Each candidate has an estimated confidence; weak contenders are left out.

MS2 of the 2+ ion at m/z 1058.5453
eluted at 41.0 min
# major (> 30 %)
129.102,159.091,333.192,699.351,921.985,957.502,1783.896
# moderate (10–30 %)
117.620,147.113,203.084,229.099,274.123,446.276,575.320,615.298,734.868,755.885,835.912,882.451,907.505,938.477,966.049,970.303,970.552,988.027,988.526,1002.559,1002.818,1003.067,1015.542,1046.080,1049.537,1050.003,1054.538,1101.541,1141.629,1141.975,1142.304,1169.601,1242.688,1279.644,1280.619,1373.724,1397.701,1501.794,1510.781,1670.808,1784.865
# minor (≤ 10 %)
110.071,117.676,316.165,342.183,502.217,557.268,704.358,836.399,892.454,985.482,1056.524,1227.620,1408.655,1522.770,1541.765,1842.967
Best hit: MAAPMIQMARPTIEELWK
Match confidence: 99%
Mods: none
Formula: C94H154N24O25S3
Monoisotopic mass: 2115.0679 Da
Mass error: +3.8 ppm
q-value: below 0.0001
From protein: Uncharacterized protein (Amuc_0513, B2UNY1)
Protein positions: 519-536
Peaks accounted for: 147.11 is y1, 333.19 is y2, 446.28 is y3, 575.32 is y4, 704.36 is y5, 1015.54 is y8, 1242.69 is y10, 1373.72 is y11, 1501.79 is y12, 1842.97 is y15, 921.99 is y15²⁺, 957.50 is y16²⁺, 203.08 is b2, 274.12 is b3, 502.22 is b5, 615.30 is b6, 1101.54 is b10, 1541.77 is b14, 1670.81 is b15, 835.91 is b15²⁺, 1783.90 is b16, 892.45 is b16²⁺, 985.48 is b17²⁺, 129.10 is y1-H2O, 316.17 is y2-NH3, 1049.54 is p-H2O²⁺, 229.10 is internal-PM, 342.18 is internal-PMI, 159.09 is imm W

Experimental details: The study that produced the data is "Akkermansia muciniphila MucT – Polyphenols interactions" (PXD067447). The sample is from Akkermansia muciniphila ATCC BAA-835. The sample: strain: MucT (ATCC BAA-835); material: cells; medium: basal medium; treatment: vehicle control; time: 21 h. Proteins were proteolysed with trypsin. Instrument: Orbitrap Exploris 480 (fragmentation by HCD).